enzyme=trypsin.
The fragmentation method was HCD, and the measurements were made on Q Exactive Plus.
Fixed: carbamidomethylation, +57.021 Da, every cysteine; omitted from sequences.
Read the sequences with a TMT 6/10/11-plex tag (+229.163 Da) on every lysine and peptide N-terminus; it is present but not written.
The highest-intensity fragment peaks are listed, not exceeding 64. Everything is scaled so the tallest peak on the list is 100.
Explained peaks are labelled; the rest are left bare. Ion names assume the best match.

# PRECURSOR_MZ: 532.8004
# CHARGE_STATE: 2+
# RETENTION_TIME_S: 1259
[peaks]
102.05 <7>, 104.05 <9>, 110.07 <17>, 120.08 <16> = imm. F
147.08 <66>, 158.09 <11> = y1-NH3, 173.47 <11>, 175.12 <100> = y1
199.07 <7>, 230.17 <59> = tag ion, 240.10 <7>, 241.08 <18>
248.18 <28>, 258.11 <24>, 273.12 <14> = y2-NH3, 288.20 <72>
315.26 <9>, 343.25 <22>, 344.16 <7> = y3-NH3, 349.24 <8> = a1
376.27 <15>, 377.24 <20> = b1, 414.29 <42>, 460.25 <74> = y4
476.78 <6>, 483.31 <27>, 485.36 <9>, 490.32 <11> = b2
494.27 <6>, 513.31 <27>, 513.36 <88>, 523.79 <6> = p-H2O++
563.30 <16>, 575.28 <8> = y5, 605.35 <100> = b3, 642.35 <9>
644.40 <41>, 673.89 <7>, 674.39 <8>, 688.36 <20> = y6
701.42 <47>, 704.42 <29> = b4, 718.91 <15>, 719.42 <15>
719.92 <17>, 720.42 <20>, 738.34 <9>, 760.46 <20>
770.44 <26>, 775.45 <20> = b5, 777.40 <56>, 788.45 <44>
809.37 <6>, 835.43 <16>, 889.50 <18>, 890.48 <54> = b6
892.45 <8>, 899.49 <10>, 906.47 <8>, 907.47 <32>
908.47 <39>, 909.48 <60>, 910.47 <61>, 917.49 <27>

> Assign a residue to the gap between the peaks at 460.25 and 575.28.
The distance between the peaks is 115.03, which fits the residue mass of aspartate (D), 115.03.

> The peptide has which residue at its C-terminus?
That is arginine (R).

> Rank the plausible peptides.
{"FIDVADR": "near certain"}

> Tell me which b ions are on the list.
b1, b2, b3, b4, b5 and b6.

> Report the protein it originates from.
UDENN domain-containing protein (CTHT_0004700, G0RXY2, Chaetomium thermophilum), residues 750 to 756.

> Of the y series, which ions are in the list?
y1, y4, y5 and y6.